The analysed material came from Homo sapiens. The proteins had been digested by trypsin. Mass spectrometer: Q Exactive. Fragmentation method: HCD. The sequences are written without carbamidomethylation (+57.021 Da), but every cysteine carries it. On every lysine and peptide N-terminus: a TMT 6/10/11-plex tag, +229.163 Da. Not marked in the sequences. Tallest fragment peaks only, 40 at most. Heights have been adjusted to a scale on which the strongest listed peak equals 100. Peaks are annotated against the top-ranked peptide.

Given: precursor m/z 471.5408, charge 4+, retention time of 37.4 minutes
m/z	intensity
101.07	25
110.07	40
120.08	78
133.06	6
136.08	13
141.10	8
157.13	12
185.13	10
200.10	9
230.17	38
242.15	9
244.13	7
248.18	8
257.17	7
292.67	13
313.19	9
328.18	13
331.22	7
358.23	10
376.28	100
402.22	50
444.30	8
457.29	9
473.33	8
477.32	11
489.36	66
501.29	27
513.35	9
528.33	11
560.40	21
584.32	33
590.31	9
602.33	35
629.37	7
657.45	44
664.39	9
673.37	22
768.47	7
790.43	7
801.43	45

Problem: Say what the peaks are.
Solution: 376.28 -> y1 | 489.36 -> y2 | 560.40 -> y3 | 657.45 -> y4 | 402.22 -> b2 | 501.29 -> b3 | 602.33 -> b4 | 673.37 -> b5 | 801.43 -> b6 | 768.47 -> y5-17 | 584.32 -> b4-18 | 157.13 -> internal IA-28 | 185.13 -> internal IA | 200.10 -> internal AQ | 242.15 -> internal QI | 313.19 -> internal AQI | 101.07 -> imm(Q) | 230.17 -> tag ion

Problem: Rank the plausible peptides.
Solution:
1. GDVTAQIALQPALK (confident)

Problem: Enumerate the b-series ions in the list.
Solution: b2, b3, b4, b5 and b6.